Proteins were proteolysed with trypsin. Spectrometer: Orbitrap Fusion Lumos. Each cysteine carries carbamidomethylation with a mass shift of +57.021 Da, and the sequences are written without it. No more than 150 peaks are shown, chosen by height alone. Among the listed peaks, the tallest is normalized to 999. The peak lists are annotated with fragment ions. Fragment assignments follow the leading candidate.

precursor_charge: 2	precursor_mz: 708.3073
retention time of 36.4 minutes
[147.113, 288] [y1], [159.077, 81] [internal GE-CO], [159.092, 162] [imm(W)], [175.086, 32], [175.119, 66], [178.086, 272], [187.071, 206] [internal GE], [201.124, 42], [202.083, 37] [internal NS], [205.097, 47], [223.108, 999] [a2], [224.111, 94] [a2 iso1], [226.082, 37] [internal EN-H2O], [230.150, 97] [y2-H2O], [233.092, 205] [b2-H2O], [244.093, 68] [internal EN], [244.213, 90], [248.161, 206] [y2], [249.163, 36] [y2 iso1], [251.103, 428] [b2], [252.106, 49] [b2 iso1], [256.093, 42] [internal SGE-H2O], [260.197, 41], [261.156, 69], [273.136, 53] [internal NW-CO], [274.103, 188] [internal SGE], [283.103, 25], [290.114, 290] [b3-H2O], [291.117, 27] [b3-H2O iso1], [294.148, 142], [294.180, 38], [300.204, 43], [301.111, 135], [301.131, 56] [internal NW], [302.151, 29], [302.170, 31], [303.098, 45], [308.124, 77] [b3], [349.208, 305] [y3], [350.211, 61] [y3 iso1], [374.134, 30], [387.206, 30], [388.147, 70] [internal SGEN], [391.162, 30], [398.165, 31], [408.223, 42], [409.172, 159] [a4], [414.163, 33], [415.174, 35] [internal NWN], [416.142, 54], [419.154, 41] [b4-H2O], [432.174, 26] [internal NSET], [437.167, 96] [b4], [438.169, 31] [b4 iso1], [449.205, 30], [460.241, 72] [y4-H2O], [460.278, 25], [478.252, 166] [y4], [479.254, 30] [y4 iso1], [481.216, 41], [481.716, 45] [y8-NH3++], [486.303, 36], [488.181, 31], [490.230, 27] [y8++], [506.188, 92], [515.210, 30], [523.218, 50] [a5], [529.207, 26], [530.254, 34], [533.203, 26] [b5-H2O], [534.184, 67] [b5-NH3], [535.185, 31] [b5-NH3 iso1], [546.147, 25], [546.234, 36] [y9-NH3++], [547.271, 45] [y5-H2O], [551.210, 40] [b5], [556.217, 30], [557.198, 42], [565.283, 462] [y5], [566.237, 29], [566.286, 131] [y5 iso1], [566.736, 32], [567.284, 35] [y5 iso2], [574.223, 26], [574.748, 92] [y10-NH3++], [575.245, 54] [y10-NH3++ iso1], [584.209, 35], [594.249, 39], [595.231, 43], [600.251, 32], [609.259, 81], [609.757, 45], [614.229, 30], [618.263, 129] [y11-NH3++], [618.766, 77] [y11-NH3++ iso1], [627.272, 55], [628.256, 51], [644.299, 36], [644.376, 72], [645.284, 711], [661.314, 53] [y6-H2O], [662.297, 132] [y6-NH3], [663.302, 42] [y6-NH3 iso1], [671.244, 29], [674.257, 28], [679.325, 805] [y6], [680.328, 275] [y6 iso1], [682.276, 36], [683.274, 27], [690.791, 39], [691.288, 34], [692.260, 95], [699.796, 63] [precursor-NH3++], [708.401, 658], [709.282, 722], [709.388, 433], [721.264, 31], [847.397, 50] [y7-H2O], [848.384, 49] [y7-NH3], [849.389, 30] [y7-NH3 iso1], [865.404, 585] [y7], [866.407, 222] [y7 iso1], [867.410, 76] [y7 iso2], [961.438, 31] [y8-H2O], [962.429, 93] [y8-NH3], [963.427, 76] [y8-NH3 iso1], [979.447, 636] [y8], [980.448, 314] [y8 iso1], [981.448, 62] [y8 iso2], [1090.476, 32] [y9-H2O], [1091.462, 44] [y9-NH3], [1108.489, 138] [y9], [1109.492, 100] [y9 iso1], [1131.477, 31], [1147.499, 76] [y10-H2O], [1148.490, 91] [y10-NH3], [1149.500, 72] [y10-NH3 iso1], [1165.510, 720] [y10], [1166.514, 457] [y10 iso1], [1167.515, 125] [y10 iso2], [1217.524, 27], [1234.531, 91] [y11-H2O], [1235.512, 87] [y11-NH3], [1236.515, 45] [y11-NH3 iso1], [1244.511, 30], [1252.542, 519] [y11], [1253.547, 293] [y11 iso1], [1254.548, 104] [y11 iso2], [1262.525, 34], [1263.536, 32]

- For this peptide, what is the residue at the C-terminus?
  K, that is, lysine.

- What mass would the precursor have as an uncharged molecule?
  Taking the proton mass 1.00728 off the m/z and then multiplying by 2 gives 1414.600 Da.

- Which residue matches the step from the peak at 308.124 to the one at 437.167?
  Gap 129.043: glutamate (E), residue mass 129.043.

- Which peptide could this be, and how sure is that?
  YSGENWNSETTK
Assignment confidence: 99%

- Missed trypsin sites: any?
  No site was missed.

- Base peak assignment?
  The annotation at m/z 223.108 is a2, which stands for the first 2 residues (YS), charge 1+, minus CO.

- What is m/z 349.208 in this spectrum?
  What appears at m/z 349.208 is y3, namely the last 3 residues (TTK), charge 1+.